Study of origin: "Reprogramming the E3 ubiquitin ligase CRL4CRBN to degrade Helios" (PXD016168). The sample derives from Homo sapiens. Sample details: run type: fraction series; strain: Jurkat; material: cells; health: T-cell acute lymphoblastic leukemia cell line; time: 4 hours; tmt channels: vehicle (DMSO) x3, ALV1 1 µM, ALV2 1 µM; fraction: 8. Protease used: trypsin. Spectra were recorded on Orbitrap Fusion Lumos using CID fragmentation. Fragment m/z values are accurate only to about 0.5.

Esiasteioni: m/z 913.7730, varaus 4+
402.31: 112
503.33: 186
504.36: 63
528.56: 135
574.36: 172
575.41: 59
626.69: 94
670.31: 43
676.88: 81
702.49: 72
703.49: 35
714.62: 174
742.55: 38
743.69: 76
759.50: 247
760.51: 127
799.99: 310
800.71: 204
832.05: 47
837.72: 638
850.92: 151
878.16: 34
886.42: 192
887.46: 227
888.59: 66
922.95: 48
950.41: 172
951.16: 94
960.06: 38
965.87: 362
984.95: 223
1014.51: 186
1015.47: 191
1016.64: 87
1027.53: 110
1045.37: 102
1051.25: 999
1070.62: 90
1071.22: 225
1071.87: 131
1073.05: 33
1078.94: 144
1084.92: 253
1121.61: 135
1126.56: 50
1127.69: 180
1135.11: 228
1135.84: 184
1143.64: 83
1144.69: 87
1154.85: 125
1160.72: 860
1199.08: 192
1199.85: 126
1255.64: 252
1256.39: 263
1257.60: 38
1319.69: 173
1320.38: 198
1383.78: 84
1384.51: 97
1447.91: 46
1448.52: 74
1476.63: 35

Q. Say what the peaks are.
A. {"402.31": "y3 +QVR", "503.33": "y4 +T", "574.36": "y5 +A", "702.49": "y6 +Q", "759.50": "y7 +G", "887.46": "y8 +Q", "1015.47": "y9 +Q", "1143.64": "y10 +Q", "1027.53": "y18++", "528.56": "b6++", "626.69": "b8++ +PV", "743.69": "b10++ +SF", "799.99": "b11++ +L", "950.41": "b14++ +TAQ", "1014.51": "b15++ +Q", "1070.62": "b16++ +L", "1135.11": "b17++ +Q", "1199.08": "b18++ +Q", "1255.64": "b19++ +L", "1319.69": "b20++ +Q", "1383.78": "b21++ +Q", "1126.56": "y10-NH3", "504.36": "y4 isotope", "575.41": "y5 isotope", "703.49": "y6 isotope", "760.51": "y7 isotope", "888.59": "y8 isotope", "1016.64": "y9 isotope"}

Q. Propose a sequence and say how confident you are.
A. (+229.16)-LIAGNK(+229.16)PVSFLTAQQLQQLQQQGQATQVR
Confidence in the match: 0.99

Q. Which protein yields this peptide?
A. Nuclear factor related to kappa-B-binding protein (NFRKB, Q6P4R8), residues 1232 to 1260.

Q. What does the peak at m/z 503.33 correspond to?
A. m/z 503.33 is due to y4, that is, the last 4 residues (TQVR), charge 1+.